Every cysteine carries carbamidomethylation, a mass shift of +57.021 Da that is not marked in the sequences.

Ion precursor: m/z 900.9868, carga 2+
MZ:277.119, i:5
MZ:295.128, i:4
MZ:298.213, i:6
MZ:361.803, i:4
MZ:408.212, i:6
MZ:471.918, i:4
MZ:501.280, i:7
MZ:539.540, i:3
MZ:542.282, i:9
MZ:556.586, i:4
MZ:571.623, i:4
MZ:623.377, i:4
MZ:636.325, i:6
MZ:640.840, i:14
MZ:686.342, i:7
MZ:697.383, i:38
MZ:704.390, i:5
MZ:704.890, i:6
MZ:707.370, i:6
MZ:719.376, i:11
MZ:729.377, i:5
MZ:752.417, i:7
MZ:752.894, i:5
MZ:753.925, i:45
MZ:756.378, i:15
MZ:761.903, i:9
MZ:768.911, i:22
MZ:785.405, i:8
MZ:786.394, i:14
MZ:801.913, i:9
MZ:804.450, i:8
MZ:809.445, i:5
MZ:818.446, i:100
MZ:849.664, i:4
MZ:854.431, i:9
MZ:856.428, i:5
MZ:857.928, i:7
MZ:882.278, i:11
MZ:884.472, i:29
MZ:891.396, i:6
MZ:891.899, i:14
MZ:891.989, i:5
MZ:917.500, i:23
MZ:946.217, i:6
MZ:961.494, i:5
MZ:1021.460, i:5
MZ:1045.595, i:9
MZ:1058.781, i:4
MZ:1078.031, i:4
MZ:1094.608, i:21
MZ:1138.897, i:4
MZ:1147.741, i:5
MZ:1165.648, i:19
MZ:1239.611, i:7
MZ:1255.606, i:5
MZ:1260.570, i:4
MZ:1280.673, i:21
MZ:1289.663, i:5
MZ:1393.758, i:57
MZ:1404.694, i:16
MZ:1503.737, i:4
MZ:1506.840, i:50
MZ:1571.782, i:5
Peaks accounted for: 295.128 [y2+], 408.212 [y3+], 636.325 [y5+], 917.500 [y8+], 1045.595 [y9+], 1289.663 [y11+], 1404.694 [y12+], 801.913 [y14++], 298.213 [b3+], 756.378 [b7+], 884.472 [b8+], 1094.608 [b10+], 1165.648 [b11+], 1280.673 [b12+], 640.840 [b12++], 1393.758 [b13+], 697.383 [b13++], 1506.840 [b14+], 753.925 [b14++], 818.446 [b15++], 277.119 [y2-H2O+], 809.445 [b15-H2O++], 623.377 [int(PIADIL)]
Top hit: VVVVDDEKPIADILEF [99%]
Calculated monoisotopic mass: 1799.9557 Da
Bonds covered: 12 of 15
Neutral mass: 1799.959 Da
Specificity: one end was not made by the enzyme
Order taken from the database: D6-E7, P9-I10

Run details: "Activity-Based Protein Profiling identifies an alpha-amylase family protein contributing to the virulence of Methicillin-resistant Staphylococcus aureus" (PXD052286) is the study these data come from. The biological source of the sample is Staphylococcus aureus. Sample details: strain: USA300 JE2; material: cells; medium: tryptic soy agar with 100 mM MgCl2; time: 24 h growth; extract: streptavidin enrichment of probe-labelled proteins. Digestion protease: trypsin. Recorded with CID fragmentation (instrument: LTQ Orbitrap).